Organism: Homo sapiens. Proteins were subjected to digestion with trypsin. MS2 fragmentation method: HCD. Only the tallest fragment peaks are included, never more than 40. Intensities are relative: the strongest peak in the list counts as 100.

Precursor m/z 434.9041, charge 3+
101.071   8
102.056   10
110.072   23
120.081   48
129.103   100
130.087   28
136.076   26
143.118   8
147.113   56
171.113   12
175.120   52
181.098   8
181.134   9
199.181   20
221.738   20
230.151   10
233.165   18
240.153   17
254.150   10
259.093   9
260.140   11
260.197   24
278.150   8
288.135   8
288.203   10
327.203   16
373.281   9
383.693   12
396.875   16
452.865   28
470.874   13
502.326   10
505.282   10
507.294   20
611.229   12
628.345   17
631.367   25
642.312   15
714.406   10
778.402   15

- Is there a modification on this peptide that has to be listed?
  Yes. On the peptide: oxidation on M6.

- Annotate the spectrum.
  147.113 [y1 +K], 260.197 [y2 +L], 373.281 [y3 +I], 502.326 [y4 +E], 631.367 [y5 +E], 778.402 [y6 +M[Oxidation]], 230.151 [b2 +KT], 327.203 [b3 +P], 129.103 [y1-H2O], 130.087 [y1-NH3], 714.406 [y6-CH4SO], 507.294 [b5-H2O], 254.150 [b5-H2O++], 102.056 [immonium E]

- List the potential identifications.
  KTPPTM[Oxidation]EEILK, probability 99%

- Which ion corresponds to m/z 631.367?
  What appears at m/z 631.367 is y5, namely the last 5 residues (EEILK), charge 1+.

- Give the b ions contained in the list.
  b2 and b3.

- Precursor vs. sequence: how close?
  +0.3 ppm, based on a calculated m/z of 434.9040.